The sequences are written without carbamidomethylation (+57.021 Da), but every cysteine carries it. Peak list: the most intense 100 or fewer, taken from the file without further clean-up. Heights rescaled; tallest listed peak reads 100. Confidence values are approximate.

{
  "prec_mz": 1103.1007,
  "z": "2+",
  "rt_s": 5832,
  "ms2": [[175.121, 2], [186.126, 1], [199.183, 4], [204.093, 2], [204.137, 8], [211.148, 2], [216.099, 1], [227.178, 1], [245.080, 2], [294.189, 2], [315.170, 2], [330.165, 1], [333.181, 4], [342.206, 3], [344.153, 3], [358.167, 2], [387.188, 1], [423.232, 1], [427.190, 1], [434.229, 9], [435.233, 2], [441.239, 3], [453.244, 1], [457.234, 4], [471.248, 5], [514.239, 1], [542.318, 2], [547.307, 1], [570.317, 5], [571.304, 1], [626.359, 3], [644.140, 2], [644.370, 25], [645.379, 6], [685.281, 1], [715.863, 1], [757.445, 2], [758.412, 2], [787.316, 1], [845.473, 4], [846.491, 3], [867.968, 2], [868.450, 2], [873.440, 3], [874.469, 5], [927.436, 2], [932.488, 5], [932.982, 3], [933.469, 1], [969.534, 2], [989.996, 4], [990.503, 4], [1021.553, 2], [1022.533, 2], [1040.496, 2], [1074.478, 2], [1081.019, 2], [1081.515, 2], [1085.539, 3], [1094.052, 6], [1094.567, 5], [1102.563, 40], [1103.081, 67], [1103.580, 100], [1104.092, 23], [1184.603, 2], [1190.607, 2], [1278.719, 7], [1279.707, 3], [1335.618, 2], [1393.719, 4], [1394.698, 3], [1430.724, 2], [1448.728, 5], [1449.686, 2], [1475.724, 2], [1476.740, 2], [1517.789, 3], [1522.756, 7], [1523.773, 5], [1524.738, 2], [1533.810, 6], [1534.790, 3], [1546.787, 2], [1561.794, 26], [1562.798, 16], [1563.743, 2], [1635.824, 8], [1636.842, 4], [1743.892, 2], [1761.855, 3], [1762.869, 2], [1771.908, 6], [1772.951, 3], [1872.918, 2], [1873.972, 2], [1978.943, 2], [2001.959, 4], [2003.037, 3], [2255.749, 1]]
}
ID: LIDEVIEDTRYTLPLTEGK (0.99)
Molecular formula: C98H161N23O34
Precursor error: +13.2 ppm
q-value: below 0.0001
Protein match: Myoferlin (MYOF, Q9NZM1)
Protein positions: 694-712
Measured neutral mass: 2204.187 Da
Fragment annotation: 1103.580 is p^2 M+1 | 1103.081 is p^2 | 1561.794 is b13 | 644.370 is y6 | 1562.798 is b13 M+1 | 434.229 is y4 | 204.137 is y2 | 1278.719 is y11 | 1522.756 is y13 | 1533.810 is a13 | 645.379 is y6 M+1 | 932.488 is y16^2 | 1094.567 is p-NH3^2 | 471.248 is b4 | 1448.728 is b12 | 570.317 is b5 | 333.181 is y3 | 989.996 is y17^2 | 199.183 is a2 | 990.503 is y17^2 M+1 | 1393.719 is y12 | 626.359 is y6-H2O | 342.206 is b3 | 932.982 is y16^2 M+1 | 315.170 is y3-H2O | 757.445 is y7 | 867.968 is y15^2 | 1184.603 is b10 | 542.318 is a5 | 1430.724 is b12-H2O | 1021.553 is y9 | 435.233 is y4 M+1 | 227.178 is b2 | 715.863 is b12-H2O^2 | 547.307 is y5

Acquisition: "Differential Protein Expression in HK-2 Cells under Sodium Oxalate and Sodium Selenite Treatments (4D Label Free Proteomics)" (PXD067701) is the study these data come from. Sample from Homo sapiens. Recorded for this sample: strain: HK-2; material: cells. Protein cleavage by trypsin. Fragmentation: HCD; instrument: Q Exactive.